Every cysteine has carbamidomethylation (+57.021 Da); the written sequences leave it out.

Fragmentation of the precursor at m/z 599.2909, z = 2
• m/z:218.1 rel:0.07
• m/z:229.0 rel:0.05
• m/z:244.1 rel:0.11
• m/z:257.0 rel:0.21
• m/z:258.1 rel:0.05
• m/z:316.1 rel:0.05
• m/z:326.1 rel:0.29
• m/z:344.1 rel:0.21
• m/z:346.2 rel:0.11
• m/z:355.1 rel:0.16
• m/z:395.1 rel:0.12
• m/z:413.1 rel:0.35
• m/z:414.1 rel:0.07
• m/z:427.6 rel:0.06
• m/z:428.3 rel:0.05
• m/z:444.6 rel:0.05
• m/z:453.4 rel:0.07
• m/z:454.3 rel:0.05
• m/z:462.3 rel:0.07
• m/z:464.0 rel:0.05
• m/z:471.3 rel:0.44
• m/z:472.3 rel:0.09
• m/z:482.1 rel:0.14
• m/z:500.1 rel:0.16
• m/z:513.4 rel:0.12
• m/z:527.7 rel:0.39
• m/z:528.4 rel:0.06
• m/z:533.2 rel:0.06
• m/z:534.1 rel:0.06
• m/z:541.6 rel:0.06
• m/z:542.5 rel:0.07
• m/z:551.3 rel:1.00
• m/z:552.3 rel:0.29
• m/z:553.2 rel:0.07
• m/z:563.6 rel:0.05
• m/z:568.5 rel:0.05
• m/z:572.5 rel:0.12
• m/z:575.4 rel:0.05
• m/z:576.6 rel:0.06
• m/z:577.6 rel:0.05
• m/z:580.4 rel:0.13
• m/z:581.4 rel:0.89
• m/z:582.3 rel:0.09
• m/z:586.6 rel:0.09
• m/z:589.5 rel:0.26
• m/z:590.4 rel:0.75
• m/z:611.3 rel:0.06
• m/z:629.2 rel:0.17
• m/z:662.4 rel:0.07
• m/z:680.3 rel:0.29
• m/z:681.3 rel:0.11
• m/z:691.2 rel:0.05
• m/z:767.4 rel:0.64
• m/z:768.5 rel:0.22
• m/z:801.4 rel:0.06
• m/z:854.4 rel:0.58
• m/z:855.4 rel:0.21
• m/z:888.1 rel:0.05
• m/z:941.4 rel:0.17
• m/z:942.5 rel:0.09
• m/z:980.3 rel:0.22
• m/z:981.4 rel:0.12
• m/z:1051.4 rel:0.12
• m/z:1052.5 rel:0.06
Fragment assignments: y2 = 218.1; a2 = 229.0; b2 = 257.0; a3 = 316.1; b3-H2O = 326.1; b3 = 344.1; y3 = 355.1; b4-H2O = 413.1; y8^2 = 427.6; y9^2 = 471.3; b5-H2O = 500.1; y10^2 = 527.7; y5 = 551.3; y5 isotope = 552.3; parent-H2O^2 = 590.4; b6-H2O = 629.2; y6-H2O = 662.4; y6 = 680.3; y6 isotope = 681.3; y7 = 767.4; y7 isotope = 768.5; y8 = 854.4; y8 isotope = 855.4; y9 = 941.4; y9 isotope = 942.5; b9 = 980.3; b9 isotope = 981.4; b10 = 1051.4; b10 isotope = 1052.5
Peptide: (+27.99)-DLSSSEPVHAK [probable]
Modifications: formylation on the N-terminus; Formula: C50H80N14O20; Monoisotopic mass: 1196.5673 Da; Matched intensity: 68%; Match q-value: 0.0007; Taxon: Homo sapiens; Order not shown by the fragments: P7-V8

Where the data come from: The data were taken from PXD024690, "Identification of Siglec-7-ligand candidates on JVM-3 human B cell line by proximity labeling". The sample derives from Homo sapiens. The sample: strain: JVM-3; material: cells; treatment: Siglec-7(R124A)-Fc binding-deficient control bait; extract: streptavidin pull-down of proximity-biotinylated proteins. Cleaved with trypsin. MS instrument: LTQ Orbitrap Elite | fragmentation: CID. Expect fragment mass errors of up to 0.5 m/z.